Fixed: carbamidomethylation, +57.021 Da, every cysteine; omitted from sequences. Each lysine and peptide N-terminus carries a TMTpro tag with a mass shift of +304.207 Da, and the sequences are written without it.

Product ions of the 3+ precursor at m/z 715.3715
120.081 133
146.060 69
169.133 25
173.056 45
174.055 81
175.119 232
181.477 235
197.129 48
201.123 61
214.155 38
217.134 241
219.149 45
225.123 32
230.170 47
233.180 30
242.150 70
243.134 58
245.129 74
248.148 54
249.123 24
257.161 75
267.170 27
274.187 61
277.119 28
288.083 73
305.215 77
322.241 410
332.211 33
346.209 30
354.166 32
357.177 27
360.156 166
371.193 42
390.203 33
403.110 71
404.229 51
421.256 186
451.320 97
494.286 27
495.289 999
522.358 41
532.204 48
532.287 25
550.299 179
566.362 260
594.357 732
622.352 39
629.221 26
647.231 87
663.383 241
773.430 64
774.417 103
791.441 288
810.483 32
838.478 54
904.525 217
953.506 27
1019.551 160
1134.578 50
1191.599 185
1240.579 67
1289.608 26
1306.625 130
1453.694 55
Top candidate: W[Trp->Kynurenin]VPFDGDDIQLEFVR (highly likely, 90%)
Theoretical neutral mass: 2143.0911 Da
Mass error: +0.8 ppm
Share of listed intensity explained: 81%
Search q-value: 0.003
Labelled peaks: imm(F) 120.081, internal VP-CO 169.133, internal DG 173.056, y1 175.119, internal VP 197.129, internal IQ-CO 214.155, internal PF-CO 217.134, internal LE-H2O 225.123, internal IQ 242.150, internal LE 243.134, internal PF 245.129, internal EF-CO 249.123, y2-NH3 257.161, y2 274.187, internal EF 277.119, internal DGD 288.083, tag ion 305.215, internal DIQ 357.177, internal PFD 360.156, internal QLE 371.193, internal LEF 390.203, internal DGDD 403.110, y3-NH3 404.229, y3 421.256, b1 495.289, internal PFDGD 532.204, y4-H2O 532.287, y4 550.299, a2 566.362, b2 594.357, internal PFDGDD 647.231, y5 663.383, y6-H2O 773.430, y6-NH3 774.417, y6 791.441, a4 810.483, b4 838.478, y7 904.525, b5 953.506, y8 1019.551, y9 1134.578, y10 1191.599, b8 1240.579, y11-NH3 1289.608, y11 1306.625, y12 1453.694

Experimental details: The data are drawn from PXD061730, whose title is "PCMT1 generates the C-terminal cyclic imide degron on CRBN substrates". The study's record names Homo sapiens and Mus musculus. Sample conditions: run type: fraction series; material: hippocampus; tmt channels: wild type and Crbn knockout mice (4 each); fraction: 10. Digestion: trypsin. Measured on Orbitrap Eclipse (HCD).